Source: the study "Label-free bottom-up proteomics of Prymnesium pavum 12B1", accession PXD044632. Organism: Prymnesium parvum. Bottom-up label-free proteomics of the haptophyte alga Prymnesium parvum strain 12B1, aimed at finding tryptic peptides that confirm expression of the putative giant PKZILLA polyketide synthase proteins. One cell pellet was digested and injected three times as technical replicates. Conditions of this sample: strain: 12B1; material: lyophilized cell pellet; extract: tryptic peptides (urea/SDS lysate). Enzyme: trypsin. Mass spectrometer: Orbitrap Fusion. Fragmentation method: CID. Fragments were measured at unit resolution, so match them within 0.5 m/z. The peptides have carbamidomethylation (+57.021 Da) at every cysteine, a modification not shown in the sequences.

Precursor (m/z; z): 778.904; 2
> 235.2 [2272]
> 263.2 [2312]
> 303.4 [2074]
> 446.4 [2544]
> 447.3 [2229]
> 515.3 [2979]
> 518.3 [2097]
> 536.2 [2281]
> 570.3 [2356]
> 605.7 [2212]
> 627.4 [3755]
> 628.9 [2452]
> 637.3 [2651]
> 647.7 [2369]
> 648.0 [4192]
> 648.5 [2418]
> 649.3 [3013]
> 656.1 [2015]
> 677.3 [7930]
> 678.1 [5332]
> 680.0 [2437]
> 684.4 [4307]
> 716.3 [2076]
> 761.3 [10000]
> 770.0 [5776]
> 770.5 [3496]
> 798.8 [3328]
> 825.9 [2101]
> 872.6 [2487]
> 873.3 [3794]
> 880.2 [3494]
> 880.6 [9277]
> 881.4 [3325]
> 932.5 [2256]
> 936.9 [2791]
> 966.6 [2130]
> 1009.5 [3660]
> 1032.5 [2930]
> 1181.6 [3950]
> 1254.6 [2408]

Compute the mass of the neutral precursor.
1555.793 Da, where the mass equals 2 times (m/z − 1.00728).

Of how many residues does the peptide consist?
Peptide length = 15 residues.

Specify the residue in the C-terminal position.
Arginine, symbol R.

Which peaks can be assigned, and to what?
  880.6 y9
  677.3 b6
  770.0 parent-H2O++
  684.4 y7
  648.0 y13++
  1181.6 y12
  873.3 b8
  627.4 y6
  1009.5 y10
  881.4 y9 iso1
  1254.6 b13
  570.3 y5
  263.2 b2
  235.2 a2

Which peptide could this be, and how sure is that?
VYLGDEPVGGPAVQR, probability 99%